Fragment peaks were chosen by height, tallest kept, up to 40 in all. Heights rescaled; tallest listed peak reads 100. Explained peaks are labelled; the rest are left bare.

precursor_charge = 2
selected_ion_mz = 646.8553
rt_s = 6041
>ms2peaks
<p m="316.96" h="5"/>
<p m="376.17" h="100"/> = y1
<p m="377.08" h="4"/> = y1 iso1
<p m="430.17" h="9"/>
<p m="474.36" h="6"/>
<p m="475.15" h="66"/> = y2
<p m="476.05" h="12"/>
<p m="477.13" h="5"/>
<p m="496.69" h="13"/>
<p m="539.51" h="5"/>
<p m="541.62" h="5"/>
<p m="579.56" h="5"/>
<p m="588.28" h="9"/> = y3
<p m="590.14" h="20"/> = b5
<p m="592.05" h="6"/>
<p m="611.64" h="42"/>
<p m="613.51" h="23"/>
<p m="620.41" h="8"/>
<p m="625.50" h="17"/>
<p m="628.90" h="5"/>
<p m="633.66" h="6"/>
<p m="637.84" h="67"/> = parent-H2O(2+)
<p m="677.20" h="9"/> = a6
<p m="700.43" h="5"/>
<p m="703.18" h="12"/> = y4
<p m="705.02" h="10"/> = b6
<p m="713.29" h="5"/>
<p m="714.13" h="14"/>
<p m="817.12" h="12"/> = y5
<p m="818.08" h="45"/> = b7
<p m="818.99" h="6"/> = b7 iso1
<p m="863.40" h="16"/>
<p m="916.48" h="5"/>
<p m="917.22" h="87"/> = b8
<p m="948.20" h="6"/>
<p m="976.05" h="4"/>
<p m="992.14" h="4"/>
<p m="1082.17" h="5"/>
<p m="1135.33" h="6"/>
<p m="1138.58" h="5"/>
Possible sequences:
  (ac)-ATNFNDIVK(tmt) [0.98]
Elemental formula: C55[13C]4H94N13[15N]O18
Theoretical neutral mass: 1291.6975 Da
Error: -1.1 ppm
Cleavages seen: 5 of 8

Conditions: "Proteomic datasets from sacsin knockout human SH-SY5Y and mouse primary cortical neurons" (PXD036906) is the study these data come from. The sample was prepared from Mus musculus. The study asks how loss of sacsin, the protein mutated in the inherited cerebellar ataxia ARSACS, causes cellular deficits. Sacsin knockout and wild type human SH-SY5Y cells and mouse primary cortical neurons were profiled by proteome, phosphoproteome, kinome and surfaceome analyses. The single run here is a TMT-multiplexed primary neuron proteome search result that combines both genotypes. Peptides were generated by digestion with trypsin. The fragments were produced by CID. MS2 resolution: low (0.5 m/z tolerance).